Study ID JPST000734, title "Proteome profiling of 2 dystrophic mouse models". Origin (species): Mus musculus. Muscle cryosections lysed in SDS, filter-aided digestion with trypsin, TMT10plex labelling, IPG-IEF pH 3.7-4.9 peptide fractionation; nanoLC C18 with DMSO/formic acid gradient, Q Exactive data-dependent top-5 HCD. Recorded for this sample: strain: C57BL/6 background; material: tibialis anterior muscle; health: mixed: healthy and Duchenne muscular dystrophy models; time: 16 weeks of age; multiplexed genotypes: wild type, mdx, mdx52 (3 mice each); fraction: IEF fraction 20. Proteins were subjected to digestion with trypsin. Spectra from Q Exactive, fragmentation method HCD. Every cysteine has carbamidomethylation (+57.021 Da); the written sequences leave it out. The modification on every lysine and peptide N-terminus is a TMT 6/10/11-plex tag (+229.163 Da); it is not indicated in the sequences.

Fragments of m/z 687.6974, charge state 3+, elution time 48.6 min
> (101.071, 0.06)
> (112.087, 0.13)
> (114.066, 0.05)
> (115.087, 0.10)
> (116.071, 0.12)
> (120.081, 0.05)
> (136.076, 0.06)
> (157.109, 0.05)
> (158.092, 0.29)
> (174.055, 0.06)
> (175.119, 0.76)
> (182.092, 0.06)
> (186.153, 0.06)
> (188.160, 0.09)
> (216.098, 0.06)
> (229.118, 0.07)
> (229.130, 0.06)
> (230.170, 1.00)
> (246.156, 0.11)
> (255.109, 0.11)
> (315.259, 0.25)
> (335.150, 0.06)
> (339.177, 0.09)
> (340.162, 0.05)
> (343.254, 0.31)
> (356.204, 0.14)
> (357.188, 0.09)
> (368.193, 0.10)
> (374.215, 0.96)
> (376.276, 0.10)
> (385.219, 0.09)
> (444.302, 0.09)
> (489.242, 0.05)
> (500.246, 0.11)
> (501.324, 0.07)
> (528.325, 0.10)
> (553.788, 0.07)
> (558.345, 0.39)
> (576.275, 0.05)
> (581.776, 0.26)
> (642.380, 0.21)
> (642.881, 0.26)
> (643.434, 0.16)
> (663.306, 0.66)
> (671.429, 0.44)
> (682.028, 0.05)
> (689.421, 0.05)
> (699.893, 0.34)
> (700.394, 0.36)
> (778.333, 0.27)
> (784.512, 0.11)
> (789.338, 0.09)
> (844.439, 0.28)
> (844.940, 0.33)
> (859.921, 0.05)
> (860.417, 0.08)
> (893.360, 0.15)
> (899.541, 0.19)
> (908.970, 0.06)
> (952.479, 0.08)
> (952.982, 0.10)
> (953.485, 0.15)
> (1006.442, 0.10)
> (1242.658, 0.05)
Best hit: LTGGLLDRLDDSSDQAR
How sure: near certain
Molecular formula: C82[13C]4H146N25[15N]O32
Calculated monoisotopic mass: 2060.0701 Da
Precursor error: +0.1 ppm
Matched intensity: 84%
Neutral mass: 2060.070 Da
Labelled peaks: Imm-Q at 101.071, Imm-R-NH3 at 112.087, y1-H2O at 157.109, y1-NH3 at 158.092, y1 at 175.119, internal-TGG at 216.098, internal-LD at 229.118, y2-NH3 at 229.130, cleaved tag at 230.170, y2 at 246.156, a1 at 315.259, b1 at 343.254, y3-H2O at 356.204, y3-NH3 at 357.188, y3 at 374.215, internal-LDR at 385.219, b2 at 444.302, y4 at 489.242, internal-DRLD at 500.246, b3 at 501.324, b8++ at 528.325, b4 at 558.345, y5 at 576.275, y10++ at 581.776, b10++ at 642.380, b10++ iso1 at 642.881, a5 at 643.434, y6 at 663.306, b5 at 671.429, precursor-NH3+++ at 682.028, b11++ at 699.893, b11++ iso1 at 700.394, y7 at 778.333, b6 at 784.512, b14++ at 844.439, b14++ iso1 at 844.940, y16++ at 859.921, y16++ iso1 at 860.417, y8 at 893.360, b7 at 899.541, y9 at 1006.442